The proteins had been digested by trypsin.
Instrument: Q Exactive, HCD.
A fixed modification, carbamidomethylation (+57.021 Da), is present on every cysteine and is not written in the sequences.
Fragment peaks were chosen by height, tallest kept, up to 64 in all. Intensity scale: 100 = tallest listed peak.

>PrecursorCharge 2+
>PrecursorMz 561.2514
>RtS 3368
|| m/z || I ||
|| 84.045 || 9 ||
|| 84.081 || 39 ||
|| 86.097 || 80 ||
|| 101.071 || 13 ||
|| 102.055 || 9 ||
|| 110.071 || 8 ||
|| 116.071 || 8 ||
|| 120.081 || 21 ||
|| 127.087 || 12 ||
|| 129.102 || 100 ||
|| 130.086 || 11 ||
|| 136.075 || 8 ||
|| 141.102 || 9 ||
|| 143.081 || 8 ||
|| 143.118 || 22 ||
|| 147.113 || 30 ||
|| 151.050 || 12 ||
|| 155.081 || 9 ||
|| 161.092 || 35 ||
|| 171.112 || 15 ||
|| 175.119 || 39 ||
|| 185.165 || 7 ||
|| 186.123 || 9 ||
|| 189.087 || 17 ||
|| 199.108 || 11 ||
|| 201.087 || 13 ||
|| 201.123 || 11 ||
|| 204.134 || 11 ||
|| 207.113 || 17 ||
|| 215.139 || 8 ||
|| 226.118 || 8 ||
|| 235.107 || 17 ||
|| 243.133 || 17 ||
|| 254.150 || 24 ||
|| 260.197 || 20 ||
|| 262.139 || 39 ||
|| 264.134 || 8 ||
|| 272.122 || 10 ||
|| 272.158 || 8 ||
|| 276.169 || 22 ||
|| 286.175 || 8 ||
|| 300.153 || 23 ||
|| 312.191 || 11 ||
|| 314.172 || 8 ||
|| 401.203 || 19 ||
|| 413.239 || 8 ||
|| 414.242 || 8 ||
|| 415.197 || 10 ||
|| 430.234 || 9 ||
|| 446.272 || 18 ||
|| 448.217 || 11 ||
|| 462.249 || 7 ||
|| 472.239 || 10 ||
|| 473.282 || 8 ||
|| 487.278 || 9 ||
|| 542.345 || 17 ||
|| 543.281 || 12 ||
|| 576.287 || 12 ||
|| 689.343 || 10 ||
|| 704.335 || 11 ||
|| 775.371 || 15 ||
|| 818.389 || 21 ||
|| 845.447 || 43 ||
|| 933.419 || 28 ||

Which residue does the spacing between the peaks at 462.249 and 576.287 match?
Subtraction gives 114.038, which matches the residue mass of asparagine (N) (114.043).

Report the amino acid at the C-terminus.
It is arginine (R).

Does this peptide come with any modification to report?
The answer is no.

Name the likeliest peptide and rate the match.
* TSDGGQNWTR (0.99)

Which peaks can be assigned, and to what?
| m/z | ion |
|---|---|
| 84.045 | Imm-Q-NH3 |
| 101.071 | Imm-Q |
| 161.092 | a2 |
| 175.119 | y1 |
| 189.087 | b2 |
| 276.169 | y2 |
| 462.249 | y3 |
| 576.287 | y4 |
| 818.389 | y7 |
| 933.419 | y8 |

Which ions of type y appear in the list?
y1, y2, y3, y4, y7 and y8.

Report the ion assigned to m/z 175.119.
You are looking at y1 at m/z 175.119, which corresponds to the last residue (R), charge 1+.